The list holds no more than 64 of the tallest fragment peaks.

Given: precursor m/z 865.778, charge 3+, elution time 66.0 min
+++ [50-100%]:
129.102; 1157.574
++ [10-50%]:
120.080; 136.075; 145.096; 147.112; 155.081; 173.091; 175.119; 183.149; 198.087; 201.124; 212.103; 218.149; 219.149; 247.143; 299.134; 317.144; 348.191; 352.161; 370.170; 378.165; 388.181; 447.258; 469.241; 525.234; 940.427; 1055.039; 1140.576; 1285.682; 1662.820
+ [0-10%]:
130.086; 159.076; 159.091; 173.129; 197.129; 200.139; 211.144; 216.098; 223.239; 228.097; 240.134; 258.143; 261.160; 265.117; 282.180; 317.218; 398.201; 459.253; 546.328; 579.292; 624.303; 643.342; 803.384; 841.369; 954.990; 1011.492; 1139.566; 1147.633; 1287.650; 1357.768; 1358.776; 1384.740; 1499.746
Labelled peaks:
147.112	y1
218.149	y2
317.218	y3
546.328	y5
1157.574	y11
579.292	y11^2
1285.682	y12
643.342	y12^2
1384.740	y13
1499.746	y14
1662.820	y15
954.990	y17^2
1055.039	y19^2
173.091	b2
317.144	b4
388.181	b5
129.102	y1-H2O
130.086	y1-NH3
200.139	y2-H2O
201.124	y2-NH3
1139.566	y11-H2O
155.081	b2-H2O
212.103	b3-H2O
299.134	b4-H2O
370.170	b5-H2O
469.241	b6-H2O
145.096	a2
159.076	internal TG
198.087	internal GSA-H2O
216.098	internal GSA
219.149	internal FV-CO
240.134	internal SAV-H2O
247.143	internal FV
258.143	internal SAV
261.160	internal IF
348.191	internal SIF
378.165	internal VYD
447.258	internal VSIF
525.234	internal FVYD
120.080	imm F
136.075	imm Y
Interpretation: ATGSAVSIFVYDVKPGAEEQTQVAK [very strong]
Theoretical neutral mass: 2594.3228 Da | Matched intensity: 79% | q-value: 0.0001 | Taxon: Mus musculus | Order taken from the database: A1-T2, G3-S4, S7-I8, F9-V10, P15-Q20, T21-Q22

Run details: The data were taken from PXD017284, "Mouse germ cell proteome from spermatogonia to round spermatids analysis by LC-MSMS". Taxon: Mus musculus. Proteolysis: trypsin. Spectra from Q Exactive HF, fragmentation method HCD.